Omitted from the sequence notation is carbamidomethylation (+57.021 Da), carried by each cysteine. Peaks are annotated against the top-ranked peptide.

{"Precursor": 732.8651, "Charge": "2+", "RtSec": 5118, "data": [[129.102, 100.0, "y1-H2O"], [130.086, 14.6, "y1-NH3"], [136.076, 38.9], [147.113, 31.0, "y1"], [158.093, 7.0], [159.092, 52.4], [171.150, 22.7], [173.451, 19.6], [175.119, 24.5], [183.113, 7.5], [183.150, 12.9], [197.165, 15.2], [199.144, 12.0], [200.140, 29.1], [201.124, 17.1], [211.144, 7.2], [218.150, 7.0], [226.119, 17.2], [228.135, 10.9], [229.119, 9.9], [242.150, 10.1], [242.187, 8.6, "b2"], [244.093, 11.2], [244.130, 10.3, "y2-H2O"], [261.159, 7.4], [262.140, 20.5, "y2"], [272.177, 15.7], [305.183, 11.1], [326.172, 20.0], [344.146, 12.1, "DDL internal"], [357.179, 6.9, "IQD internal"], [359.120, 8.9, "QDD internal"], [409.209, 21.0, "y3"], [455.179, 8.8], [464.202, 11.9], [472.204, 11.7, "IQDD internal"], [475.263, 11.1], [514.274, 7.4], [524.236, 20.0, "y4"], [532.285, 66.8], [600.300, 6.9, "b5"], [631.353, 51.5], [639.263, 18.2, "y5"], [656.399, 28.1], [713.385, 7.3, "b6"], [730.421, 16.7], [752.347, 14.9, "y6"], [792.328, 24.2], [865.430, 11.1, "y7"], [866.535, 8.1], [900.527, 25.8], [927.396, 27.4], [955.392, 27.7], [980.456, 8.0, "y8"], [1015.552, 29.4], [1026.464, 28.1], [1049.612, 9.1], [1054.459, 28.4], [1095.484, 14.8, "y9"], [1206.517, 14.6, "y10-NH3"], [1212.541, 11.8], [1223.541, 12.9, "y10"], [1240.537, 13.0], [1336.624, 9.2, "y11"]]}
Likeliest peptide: KIQDDLLDDFDK 99%
PTMs: none
Bonds covered: 11 of 11
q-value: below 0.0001

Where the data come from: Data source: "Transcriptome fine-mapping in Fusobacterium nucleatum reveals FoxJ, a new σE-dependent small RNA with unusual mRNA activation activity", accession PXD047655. Sample source (organism): Fusobacterium nucleatum subsp. nucleatum ATCC 23726. Recorded for this sample: strain: ATCC 23726; material: cells; genome: NZ_CP028109.1. Enzymatic digestion was performed using trypsin. Fragmentation was carried out by HCD, with Orbitrap Fusion as the instrument.